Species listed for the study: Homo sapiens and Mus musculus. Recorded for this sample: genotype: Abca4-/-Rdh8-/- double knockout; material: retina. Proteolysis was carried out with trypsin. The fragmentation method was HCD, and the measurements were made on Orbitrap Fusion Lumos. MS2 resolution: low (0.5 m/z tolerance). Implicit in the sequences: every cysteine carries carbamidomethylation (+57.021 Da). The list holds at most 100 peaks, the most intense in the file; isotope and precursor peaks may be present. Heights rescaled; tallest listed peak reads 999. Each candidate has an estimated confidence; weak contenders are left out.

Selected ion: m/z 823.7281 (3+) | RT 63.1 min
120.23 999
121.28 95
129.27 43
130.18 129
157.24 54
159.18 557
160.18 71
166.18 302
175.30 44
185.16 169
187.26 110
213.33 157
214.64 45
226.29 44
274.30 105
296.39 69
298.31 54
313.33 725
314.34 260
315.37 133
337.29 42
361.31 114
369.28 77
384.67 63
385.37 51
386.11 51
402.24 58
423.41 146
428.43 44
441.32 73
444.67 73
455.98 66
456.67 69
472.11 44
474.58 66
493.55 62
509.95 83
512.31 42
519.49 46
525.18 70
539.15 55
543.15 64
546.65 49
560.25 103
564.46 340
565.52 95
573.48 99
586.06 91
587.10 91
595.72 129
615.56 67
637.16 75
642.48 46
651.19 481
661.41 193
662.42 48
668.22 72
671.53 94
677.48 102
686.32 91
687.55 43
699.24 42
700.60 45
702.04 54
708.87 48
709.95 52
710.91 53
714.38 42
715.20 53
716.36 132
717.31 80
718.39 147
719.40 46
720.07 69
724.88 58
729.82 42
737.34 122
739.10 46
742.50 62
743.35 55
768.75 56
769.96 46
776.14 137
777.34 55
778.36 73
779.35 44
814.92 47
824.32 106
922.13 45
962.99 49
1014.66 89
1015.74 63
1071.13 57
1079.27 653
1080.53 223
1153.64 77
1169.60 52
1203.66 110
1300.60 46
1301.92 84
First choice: KVQHAPPEMGPQPSAEASWQFF (99%)
Chemical formula: C113H161N29O32S; Calculated monoisotopic mass: 2468.1583 Da; Precursor mass error: +1.7 ppm; Intensity explained: 46%; From protein: S-arrestin (Sag, P20443); Position in protein: 177-198; Species: Mus musculus; Stretches of unproven order: K1-H4, P7-M9, G10-P11, P13-A17
Labelled peaks:
immonium F: 120.23
immonium W: 159.18
y(1): 166.18
y(2): 313.33
y(3)-H2O: 423.41
y(3): 441.32
b(4): 493.55
b(9)^2: 509.95
b(5): 564.46
b(5) 13C: 565.52
b(17)^3: 586.06
b(11)^2: 587.10
b(12)^2: 651.19
b(6): 661.41
b(6) 13C: 662.42
b(19)^3: 677.48
y(5): 714.38
b(18)^2: 922.13
b(20)^2: 1079.27
y(10): 1169.60
b(12): 1300.60